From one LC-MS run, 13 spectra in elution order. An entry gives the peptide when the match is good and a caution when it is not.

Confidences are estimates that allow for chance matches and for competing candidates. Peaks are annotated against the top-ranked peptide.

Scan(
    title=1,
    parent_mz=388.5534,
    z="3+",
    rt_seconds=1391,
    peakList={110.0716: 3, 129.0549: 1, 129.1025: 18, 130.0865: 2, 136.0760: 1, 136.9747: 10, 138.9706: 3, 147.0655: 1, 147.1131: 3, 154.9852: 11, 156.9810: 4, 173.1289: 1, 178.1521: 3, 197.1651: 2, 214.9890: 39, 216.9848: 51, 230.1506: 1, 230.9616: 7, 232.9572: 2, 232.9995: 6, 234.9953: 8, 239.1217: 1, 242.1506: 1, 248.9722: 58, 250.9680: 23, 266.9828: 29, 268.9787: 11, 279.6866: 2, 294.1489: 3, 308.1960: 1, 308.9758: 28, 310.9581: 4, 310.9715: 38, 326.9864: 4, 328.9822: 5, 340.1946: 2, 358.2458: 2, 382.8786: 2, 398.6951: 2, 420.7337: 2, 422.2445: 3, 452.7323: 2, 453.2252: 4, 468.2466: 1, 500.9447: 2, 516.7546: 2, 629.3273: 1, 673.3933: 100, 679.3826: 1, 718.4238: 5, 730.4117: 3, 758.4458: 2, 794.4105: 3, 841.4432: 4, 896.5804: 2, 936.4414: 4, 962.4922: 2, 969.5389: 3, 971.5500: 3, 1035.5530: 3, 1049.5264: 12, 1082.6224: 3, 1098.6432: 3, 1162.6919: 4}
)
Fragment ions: 147.1131 (y1); 294.1489 (y2); 422.2445 (y3); 679.3826 (y6); 340.1946 (y6++); 794.4105 (y7); 1035.5530 (y9); 629.3273 (b6); 129.1025 (y1-H2O); 130.0865 (y1-NH3); 230.1506 (y2-CH4SO); 358.2458 (y3-CH4SO); 308.1960 (y6-CH4SO++); 730.4117 (y7-CH4SO); 452.7323 (y8-H2O++); 453.2252 (y8-NH3++); 971.5500 (y9-CH4SO); 468.2466 (b4-NH3); 382.8786 (prec-NH3+++)
Best match: KLQDGSIKM(+15.99)K
Assignment confidence: good, 90%
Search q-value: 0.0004; Protein match: Protein-L-isoaspartate(D-aspartate) O-methyltransferase (PCMT1, P22061); Observed mass: 1162.638 Da

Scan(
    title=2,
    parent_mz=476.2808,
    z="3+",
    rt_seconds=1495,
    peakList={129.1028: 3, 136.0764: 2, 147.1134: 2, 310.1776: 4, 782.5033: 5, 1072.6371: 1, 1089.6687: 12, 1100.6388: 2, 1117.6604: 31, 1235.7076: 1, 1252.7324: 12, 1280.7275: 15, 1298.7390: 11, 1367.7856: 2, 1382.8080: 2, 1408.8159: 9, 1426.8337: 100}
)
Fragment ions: 147.1134 (y1); 310.1776 (y2); 782.5033 (b6); 1117.6604 (b9); 1280.7275 (b10); 129.1028 (y1-H2O); 1252.7324 (y10-H2O); 1100.6388 (b9-NH3); 1089.6687 (a9); 1426.8337 (prec); 136.0764 (Imm-Y)
Best match: RLIRKDTPHYK
Assignment confidence: good, 90%
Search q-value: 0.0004; Protein match: Protein scribble homolog (SCRIB, Q14160); Observed mass: 1425.821 Da

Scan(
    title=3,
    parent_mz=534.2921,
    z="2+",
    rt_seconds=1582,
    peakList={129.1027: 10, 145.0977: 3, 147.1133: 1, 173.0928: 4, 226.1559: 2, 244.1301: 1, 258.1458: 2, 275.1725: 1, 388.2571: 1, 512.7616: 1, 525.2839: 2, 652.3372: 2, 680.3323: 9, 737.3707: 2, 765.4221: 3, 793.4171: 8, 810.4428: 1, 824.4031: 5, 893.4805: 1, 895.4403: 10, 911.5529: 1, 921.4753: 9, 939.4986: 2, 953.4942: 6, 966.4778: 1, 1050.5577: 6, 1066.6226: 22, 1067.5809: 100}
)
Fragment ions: 147.1133 (y1); 275.1725 (y2); 388.2571 (y3); 680.3323 (b6); 793.4171 (b7); 921.4753 (b8); 129.1027 (y1-H2O); 258.1458 (y2-NH3); 652.3372 (a6); 765.4221 (a7); 893.4805 (a8); 525.2839 (prec-H2O++); 1067.5809 (prec)
Best match: RMGTPHLQK
Assignment confidence: good, 90%
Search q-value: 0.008; Observed mass: 1066.570 Da

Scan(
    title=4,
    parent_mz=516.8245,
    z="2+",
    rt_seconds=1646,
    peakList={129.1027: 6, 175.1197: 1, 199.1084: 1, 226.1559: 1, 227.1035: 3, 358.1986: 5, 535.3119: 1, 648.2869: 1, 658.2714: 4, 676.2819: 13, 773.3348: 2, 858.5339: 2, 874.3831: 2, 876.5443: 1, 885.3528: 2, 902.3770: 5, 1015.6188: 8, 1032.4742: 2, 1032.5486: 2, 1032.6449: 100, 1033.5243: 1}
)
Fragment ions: 175.1197 (y1); 876.5443 (y8); 535.3119 (b5); 858.5339 (b8); 1032.6449 (prec)
Best match: RVAAHPILR
Assignment confidence: good, 90%
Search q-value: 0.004; Protein match: Sorting nexin-6 (SNX6, Q9UNH7); Observed mass: 1031.634 Da

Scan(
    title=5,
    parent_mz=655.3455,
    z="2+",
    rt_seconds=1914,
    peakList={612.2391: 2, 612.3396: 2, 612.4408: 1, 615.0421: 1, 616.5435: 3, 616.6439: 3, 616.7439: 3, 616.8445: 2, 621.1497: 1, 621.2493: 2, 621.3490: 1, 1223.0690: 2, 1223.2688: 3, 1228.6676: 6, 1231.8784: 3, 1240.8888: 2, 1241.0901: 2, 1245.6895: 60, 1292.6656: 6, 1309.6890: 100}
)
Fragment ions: 1309.6890 (prec)
Best match: RM(+15.99)FAPTKTWR
Assignment confidence: tentative, 60%
Runners-up: other - tentative, 40%
Observed mass: 1308.676 Da

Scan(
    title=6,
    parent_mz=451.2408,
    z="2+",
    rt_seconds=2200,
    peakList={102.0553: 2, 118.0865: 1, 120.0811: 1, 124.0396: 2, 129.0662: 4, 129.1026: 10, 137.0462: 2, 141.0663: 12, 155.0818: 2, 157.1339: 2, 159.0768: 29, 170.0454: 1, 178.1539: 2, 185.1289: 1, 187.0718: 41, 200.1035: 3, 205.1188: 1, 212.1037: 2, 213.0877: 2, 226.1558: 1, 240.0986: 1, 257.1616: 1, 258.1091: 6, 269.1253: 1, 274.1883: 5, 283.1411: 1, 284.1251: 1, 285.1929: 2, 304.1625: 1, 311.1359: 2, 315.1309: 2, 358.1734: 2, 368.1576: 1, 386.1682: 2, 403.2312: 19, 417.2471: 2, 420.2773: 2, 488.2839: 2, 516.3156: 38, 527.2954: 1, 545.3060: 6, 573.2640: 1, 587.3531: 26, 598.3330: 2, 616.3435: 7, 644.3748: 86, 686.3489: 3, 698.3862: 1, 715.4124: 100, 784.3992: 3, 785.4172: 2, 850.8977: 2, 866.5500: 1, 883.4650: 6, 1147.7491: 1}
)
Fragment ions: 118.0865 (y1); 274.1883 (y2); 403.2312 (y3); 516.3156 (y4); 587.3531 (y5); 644.3748 (y6); 715.4124 (y7); 187.0718 (b2); 258.1091 (b3); 315.1309 (b4); 386.1682 (b5); 784.3992 (b8); 257.1616 (y2-NH3); 698.3862 (y7-NH3); 240.0986 (b3-H2O); 368.1576 (b5-H2O); 159.0768 (a2); 358.1734 (a5); 129.0662 (internal AG); 157.1339 (internal AI-CO); 185.1289 (internal AI); 200.1035 (internal AGA); 102.0553 (Imm-E)
Best match: GEAGAIERV
Assignment confidence: firm, 99%
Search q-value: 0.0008; Protein match: Chaperone Ric-8B (RIC8B, Q9NVN3); Observed mass: 900.467 Da

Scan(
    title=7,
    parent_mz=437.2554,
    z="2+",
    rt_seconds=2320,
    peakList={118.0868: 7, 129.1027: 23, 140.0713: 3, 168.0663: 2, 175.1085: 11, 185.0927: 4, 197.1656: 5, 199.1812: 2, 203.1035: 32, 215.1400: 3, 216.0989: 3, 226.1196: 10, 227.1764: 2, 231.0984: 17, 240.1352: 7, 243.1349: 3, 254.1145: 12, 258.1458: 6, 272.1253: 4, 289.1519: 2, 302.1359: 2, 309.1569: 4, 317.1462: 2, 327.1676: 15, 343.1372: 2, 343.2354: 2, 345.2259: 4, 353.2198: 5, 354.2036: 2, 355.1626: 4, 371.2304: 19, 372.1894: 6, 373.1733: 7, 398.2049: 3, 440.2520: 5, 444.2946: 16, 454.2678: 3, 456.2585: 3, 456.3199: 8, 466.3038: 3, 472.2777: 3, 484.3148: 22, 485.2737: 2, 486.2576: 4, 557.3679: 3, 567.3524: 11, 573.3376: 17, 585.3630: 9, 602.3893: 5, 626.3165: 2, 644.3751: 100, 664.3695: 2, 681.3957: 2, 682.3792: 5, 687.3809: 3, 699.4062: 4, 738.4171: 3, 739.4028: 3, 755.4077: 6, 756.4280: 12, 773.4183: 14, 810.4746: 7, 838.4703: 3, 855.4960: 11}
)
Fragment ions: 118.0868 (y1); 175.1085 (y2); 289.1519 (y3); 258.1458 (b2); 371.2304 (b3); 484.3148 (b4); 585.3630 (b5); 699.4062 (b6); 756.4280 (b7); 272.1253 (y3-NH3); 372.1894 (y4-H2O); 373.1733 (y4-NH3); 485.2737 (y5-H2O); 486.2576 (y5-NH3); 240.1352 (b2-H2O); 353.2198 (b3-H2O); 354.2036 (b3-NH3); 466.3038 (b4-H2O); 567.3524 (b5-H2O); 681.3957 (b6-H2O); 682.3792 (b6-NH3); 738.4171 (b7-H2O); 739.4028 (b7-NH3); 343.2354 (a3); 456.3199 (a4); 557.3679 (a5)
Best match: KEIITNGV
Assignment confidence: firm, 99%
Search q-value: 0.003; Protein match: KH homology domain-containing protein 4 (KHDC4, Q7Z7F0); Observed mass: 872.496 Da
Probably co-isolated: TEAEVRGL [z=2] - 231.0984 (b2); 302.1359 (b3); 345.2259 (y3); 444.2946 (y4); 573.3376 (y5); 644.3751 (y6); 773.4183 (y7)

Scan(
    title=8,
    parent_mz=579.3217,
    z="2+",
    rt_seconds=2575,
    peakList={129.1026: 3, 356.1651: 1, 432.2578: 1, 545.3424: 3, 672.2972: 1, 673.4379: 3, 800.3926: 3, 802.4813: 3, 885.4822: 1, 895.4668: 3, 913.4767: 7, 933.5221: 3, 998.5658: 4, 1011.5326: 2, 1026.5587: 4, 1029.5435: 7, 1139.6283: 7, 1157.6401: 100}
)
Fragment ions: 432.2578 (y3); 545.3424 (y4); 673.4379 (y5); 802.4813 (y6); 933.5221 (y7); 356.1651 (b3); 1011.5326 (b8); 129.1026 (y1-H2O); 1157.6401 (prec)
Best match: (-17.03)-QLMEKLREK
Assignment confidence: good, 90%
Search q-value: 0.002; Observed mass: 1156.629 Da

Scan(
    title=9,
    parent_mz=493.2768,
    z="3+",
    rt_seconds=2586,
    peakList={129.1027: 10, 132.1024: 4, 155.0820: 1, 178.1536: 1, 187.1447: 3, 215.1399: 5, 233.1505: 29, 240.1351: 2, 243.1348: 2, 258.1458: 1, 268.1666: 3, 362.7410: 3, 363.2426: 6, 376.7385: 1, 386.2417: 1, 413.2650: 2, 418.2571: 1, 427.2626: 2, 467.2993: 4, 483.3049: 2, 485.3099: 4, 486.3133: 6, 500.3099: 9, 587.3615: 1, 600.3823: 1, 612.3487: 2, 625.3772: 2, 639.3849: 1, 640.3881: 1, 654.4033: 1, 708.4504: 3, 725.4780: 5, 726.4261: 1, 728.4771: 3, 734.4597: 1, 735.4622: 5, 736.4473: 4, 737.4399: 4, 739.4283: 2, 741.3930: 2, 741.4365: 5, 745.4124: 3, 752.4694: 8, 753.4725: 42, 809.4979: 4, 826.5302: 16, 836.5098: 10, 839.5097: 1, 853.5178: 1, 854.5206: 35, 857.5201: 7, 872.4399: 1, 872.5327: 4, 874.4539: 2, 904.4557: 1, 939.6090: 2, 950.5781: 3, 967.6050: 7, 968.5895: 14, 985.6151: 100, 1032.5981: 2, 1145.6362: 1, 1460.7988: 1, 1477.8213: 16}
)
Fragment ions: 737.4399 (y5); 483.3049 (b4); 612.3487 (b5); 741.3930 (b6); 904.4557 (b7); 1145.6362 (b9); 129.1027 (y1-H2O); 233.1505 (b4-H2O++); 1477.8213 (prec)
Best match: RVINEEYKIWK
Assignment confidence: good, 90%
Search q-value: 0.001; Observed mass: 1476.809 Da
Probably co-isolated: KEKVPGITI [z=2] - 132.1024 (y1); 258.1458 (b2); 386.2417 (b3); 485.3099 (b4); 500.3099 (y5); 639.3849 (b6); 752.4694 (b7); 853.5178 (b8)

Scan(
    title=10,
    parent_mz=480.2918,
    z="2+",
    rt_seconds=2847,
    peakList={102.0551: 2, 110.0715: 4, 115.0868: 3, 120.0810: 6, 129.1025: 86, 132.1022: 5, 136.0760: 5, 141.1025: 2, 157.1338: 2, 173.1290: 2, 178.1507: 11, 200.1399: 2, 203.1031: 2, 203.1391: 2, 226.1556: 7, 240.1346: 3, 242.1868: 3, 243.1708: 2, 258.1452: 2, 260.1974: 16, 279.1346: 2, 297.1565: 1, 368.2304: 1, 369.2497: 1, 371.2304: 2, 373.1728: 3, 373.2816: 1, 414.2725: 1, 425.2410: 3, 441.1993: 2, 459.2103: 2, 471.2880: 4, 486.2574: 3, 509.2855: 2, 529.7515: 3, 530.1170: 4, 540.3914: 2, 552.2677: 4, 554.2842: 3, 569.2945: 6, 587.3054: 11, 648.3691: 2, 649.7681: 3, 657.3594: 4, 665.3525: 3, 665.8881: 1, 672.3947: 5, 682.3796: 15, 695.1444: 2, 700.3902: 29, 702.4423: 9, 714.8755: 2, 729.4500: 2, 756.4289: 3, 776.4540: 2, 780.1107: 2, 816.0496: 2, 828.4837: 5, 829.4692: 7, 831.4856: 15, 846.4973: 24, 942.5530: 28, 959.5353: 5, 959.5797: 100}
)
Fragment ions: 132.1022 (y1); 260.1974 (y2); 373.2816 (y3); 702.4423 (y6); 831.4856 (y7); 258.1452 (b2); 373.1728 (b3); 486.2574 (b4); 587.3054 (b5); 700.3902 (b6); 828.4837 (b7); 242.1868 (y2-H2O); 243.1708 (y2-NH3); 240.1346 (b2-H2O); 569.2945 (b5-H2O); 682.3796 (b6-H2O); 672.3947 (a6); 471.2880 (prec-H2O++); 959.5797 (prec); 459.2103 (internal EDLT); 102.0551 (Imm-E)
Best match: KEDLTIKI
Assignment confidence: firm, 99%
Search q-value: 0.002; Protein match: [Pyruvate dehydrogenase (acetyl-transferring)] kinase isozyme 4, mitochondrial (PDK4, Q16654); Observed mass: 958.569 Da

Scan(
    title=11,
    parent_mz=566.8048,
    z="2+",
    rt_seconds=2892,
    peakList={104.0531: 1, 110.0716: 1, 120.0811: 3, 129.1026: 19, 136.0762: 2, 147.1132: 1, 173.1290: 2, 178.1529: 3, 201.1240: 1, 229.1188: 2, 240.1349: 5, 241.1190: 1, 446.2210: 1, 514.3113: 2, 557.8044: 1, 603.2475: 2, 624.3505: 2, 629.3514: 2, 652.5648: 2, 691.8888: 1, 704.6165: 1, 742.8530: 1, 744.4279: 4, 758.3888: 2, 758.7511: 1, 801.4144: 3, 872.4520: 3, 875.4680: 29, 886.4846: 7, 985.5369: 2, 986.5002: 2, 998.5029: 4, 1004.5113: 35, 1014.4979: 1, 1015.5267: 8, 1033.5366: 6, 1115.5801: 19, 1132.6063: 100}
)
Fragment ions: 744.4279 (y6); 875.4680 (y7); 1004.5113 (y8); 886.4846 (b7); 1015.5267 (b8); 229.1188 (y2-H2O); 986.5002 (y8-H2O); 240.1349 (b2-H2O); 241.1190 (b2-NH3); 998.5029 (b8-NH3); 557.8044 (prec-H2O++); 1132.6063 (prec); 104.0531 (Imm-M)
Best match: KEMIRLDEV
Assignment confidence: firm, 99%
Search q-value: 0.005; Protein match: Short transient receptor potential channel 4-associated protein (TRPC4AP, Q8TEL6); Observed mass: 1131.595 Da

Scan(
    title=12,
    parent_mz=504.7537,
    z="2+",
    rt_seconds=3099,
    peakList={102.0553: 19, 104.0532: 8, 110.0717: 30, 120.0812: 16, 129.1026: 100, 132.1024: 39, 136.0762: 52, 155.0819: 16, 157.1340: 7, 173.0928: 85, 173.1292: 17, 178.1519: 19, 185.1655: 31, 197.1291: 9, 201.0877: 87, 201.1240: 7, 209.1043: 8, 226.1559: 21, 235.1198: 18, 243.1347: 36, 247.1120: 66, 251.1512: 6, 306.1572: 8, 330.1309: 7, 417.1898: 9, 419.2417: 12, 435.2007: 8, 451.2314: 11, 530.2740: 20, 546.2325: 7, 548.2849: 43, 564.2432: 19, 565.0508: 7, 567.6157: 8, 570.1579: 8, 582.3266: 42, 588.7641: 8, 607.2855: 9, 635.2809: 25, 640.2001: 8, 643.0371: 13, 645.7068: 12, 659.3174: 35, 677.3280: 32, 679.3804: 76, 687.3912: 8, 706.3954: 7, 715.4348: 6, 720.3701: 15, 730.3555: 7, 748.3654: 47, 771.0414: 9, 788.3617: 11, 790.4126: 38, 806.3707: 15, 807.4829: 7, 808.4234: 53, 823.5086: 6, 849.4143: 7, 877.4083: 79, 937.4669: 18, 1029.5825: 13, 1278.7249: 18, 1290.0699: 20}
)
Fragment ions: 132.1024 (y1); 582.3266 (y5); 679.3804 (y6); 808.4234 (y7); 937.4669 (y8); 201.0877 (b2); 330.1309 (b3); 564.2432 (b5); 635.2809 (b6); 748.3654 (b7); 877.4083 (b8); 243.1347 (y2-H2O); 790.4126 (y7-H2O); 546.2325 (b5-H2O); 730.3555 (b7-H2O); 173.0928 (a2); 607.2855 (a6); 720.3701 (a7); 849.4143 (a8); 209.1043 (internal HA); 235.1198 (internal PH); 306.1572 (internal PHA); 419.2417 (internal PHAL); 435.2007 (internal EPHA); 451.2314 (internal HALE); 548.2849 (internal PHALE); 102.0553 (Imm-E); 110.0717 (Imm-H)
Best match: AEEPHALEL
Assignment confidence: firm, 99%
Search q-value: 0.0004; Protein match: Protein SFI1 homolog (SFI1, A8K8P3); Observed mass: 1007.493 Da

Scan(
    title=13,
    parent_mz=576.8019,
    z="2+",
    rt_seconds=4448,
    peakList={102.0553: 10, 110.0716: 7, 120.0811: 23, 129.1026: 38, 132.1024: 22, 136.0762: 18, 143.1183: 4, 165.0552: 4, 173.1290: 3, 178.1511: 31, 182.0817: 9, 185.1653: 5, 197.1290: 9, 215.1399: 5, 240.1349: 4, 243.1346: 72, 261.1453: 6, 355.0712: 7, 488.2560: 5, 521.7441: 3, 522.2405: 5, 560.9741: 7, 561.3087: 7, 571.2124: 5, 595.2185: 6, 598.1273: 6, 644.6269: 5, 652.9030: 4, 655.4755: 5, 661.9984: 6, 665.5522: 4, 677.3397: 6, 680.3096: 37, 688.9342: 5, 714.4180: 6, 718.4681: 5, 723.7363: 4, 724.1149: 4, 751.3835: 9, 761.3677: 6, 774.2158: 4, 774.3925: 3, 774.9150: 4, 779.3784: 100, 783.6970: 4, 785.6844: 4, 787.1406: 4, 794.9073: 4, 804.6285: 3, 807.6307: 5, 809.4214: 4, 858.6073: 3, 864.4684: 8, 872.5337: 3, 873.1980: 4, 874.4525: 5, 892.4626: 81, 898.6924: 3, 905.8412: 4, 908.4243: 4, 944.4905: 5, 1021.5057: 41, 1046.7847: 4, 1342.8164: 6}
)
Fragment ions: 132.1024 (y1); 261.1453 (y2); 680.3096 (b6); 779.3784 (b7); 892.4626 (b8); 1021.5057 (b9); 243.1346 (y2-H2O); 240.1349 (b2-H2O); 761.3677 (b7-H2O); 874.4525 (b8-H2O); 751.3835 (a7); 864.4684 (a8); 102.0553 (Imm-E); 120.0811 (Imm-F)
Best match: KEFGSMVLEL
Assignment confidence: good, 90%
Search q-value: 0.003; Protein match: Replication factor C subunit 5 (RFC5, P40937); Observed mass: 1151.589 Da

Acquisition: Derived from Homo sapiens. Conditions of this sample: strain: ECN90 beta-cell line; material: pancreatic beta cells; treatment: interferon-alpha; fraction: even HPLC fractions pool. Keep in mind that nobody digested this sample with a protease before measuring it. Recorded on Q Exactive HF.